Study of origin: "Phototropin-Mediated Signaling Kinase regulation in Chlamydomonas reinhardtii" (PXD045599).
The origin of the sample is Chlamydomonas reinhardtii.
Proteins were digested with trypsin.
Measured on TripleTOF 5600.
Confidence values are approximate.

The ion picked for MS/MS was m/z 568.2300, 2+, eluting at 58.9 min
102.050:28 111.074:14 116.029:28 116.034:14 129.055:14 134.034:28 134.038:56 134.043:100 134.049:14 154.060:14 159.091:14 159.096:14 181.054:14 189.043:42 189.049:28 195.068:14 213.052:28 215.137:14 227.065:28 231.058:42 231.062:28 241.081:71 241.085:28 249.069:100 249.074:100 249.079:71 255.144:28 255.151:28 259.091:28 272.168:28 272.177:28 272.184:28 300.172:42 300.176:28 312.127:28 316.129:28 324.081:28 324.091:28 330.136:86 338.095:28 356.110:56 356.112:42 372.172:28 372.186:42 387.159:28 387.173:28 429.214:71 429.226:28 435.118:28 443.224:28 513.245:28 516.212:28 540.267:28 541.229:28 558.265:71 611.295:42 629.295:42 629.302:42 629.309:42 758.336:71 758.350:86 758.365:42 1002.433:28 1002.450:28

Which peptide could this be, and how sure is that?
WLEEAEEDD (confidence 99%)

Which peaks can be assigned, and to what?
116.034 [y1-H2O], 134.043 [y1], 159.091 [Imm-W], 231.062 [y2-H2O], 249.074 [y2], 272.177 [a2], 300.172 [b2], 429.214 [b3], 558.265 [b4], 629.295 [b5], 758.336 [b6]

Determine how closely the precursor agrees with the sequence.
The computed m/z is 568.2249; the error is therefore +8.9 ppm.